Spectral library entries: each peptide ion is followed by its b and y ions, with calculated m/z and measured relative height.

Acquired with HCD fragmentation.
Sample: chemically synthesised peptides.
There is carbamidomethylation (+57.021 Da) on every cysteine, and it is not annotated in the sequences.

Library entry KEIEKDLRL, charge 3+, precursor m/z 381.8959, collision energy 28
- 132.102 | 3.1 <y_1>
- 258.145 | 4.9 <b_2>
- 258.661 | 1.4 <y_4^2+>
- 288.203 | 24.6 <y_2>
- 322.708 | 11.3 <y_5^2+>
- 371.229 | 11.1 <b_3>
- 372.200 | 1.6 <b_6^2+>
- 387.229 | 8.7 <y_6^2+>
- 401.287 | 74.7 <y_3>
- 443.771 | 16.9 <y_7^2+>
- 500.271 | 13.3 <b_4>
- 506.793 | 1.9 <b_8^2+>
- 508.293 | 35.6 <y_8^2+>
- 516.314 | 100.0 <y_4>
- 628.366 | 1.1 <b_5>
- 644.409 | 22.6 <y_5>
- 773.452 | 26.9 <y_6>

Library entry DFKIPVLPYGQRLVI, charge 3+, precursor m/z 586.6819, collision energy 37
- 132.102 | 12.5 <y_1>
- 231.170 | 4.1 <y_2>
- 263.103 | 1.8 <b_2>
- 301.171 | 2.2 <b_5^2+>
- 391.198 | 14.1 <b_3>
- 473.279 | 26.7 <y_8^2+>
- 500.355 | 2.2 <y_4>
- 504.282 | 54.5 <b_4>
- 601.334 | 12.7 <b_5>
- 628.414 | 6.4 <y_5>
- 685.436 | 61.4 <y_6>
- 700.403 | 59.4 <b_6>
- 813.487 | 13.6 <b_7>
- 848.499 | 59.3 <y_7>
- 945.552 | 100.0 <y_8>
- 1058.636 | 2.4 <y_9>

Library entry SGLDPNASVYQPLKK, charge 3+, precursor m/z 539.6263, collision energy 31
- 147.113 | 28.0 <y_1>
- 243.176 | 4.2 <y_4^2+>
- 258.145 | 3.6 <b_3>
- 275.208 | 14.4 <y_2>
- 373.172 | 3.4 <b_4>
- 388.292 | 4.5 <y_3>
- 388.737 | 20.0 <y_6^2+>
- 438.271 | 11.4 <y_7^2+>
- 470.225 | 24.4 <b_5>
- 481.787 | 15.7 <y_8^2+>
- 485.345 | 100.0 <y_4>
- 517.306 | 5.3 <y_9^2+>
- 574.327 | 10.0 <y_10^2+>
- 584.267 | 41.5 <b_6>
- 613.403 | 14.3 <y_5>
- 655.305 | 23.2 <b_7>
- 742.337 | 20.2 <b_8>
- 776.466 | 92.3 <y_6>
- 841.405 | 13.9 <b_9>
- 875.535 | 30.5 <y_7>
- 962.567 | 38.7 <y_8>
- 1004.468 | 3.1 <b_10>
- 1033.604 | 3.0 <y_9>

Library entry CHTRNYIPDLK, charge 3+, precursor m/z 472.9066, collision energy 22
- 147.113 | 12.0 <y_1>
- 236.642 | 1.3 <y_4^2+>
- 260.197 | 100.0 <y_2>
- 278.126 | 2.3 <b_4^2+>
- 298.097 | 9.5 <b_2>
- 335.148 | 1.6 <b_5^2+>
- 399.145 | 0.9 <b_3>
- 416.680 | 42.3 <b_6^2+>
- 472.277 | 30.7 <y_4>
- 509.788 | 2.2 <y_8^2+>
- 521.748 | 1.6 <b_8^2+>
- 560.311 | 17.2 <y_9^2+>
- 579.261 | 87.9 <b_9^2+>
- 585.361 | 1.5 <y_5>
- 628.841 | 4.4 <y_10^2+>
- 635.803 | 3.9 <b_10^2+>
- 669.289 | 0.9 <b_5>
- 748.424 | 0.7 <y_6>
- 832.352 | 8.1 <b_6>
- 862.467 | 1.1 <y_7>
- 945.436 | 14.3 <b_7>
- 1157.516 | 1.2 <b_9>